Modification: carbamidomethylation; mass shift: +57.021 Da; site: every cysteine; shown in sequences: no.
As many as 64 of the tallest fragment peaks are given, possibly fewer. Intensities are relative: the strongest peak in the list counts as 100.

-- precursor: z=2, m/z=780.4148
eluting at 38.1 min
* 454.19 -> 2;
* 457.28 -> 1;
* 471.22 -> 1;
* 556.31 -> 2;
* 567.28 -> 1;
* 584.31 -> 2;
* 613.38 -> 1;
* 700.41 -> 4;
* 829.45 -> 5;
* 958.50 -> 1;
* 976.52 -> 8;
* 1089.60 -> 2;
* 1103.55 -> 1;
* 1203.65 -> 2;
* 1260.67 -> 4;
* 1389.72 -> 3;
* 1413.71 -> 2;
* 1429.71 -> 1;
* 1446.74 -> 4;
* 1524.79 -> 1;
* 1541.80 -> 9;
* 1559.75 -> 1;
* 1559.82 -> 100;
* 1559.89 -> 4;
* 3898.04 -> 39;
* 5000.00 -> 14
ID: LGEGNLFESRPNVK
Confidence: high
Other candidates: none close
Modifications: none; Formula: C68H110N20O22; Mass error: +3.0 ppm; Matched intensity: 68%; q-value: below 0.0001; Observed mass: 1558.815 Da; Stretches of unproven order: P11-V13
Peak labels: 454.19 [b5-NH3+] | 457.28 [y4+] | 471.22 [b5+] | 556.31 [a6+] | 567.28 [b6-NH3+] | 584.31 [b6+] | 613.38 [y5+] | 700.41 [y6+] | 829.45 [y7+] | 976.52 [y8+] | 1089.60 [y9+] | 1103.55 [b10+] | 1203.65 [y10+] | 1260.67 [y11+] | 1389.72 [y12+] | 1413.71 [b13+] | 1429.71 [y13-NH3+] | 1446.74 [y13+] | 1559.82 [precursor+]

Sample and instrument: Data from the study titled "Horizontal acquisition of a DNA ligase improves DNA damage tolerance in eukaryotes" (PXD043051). The sample was taken from Adineta vaga. Sample conditions: material: whole animal soluble protein extract. The protein sample was treated with trypsin for digestion. MS used: timsTOF Pro.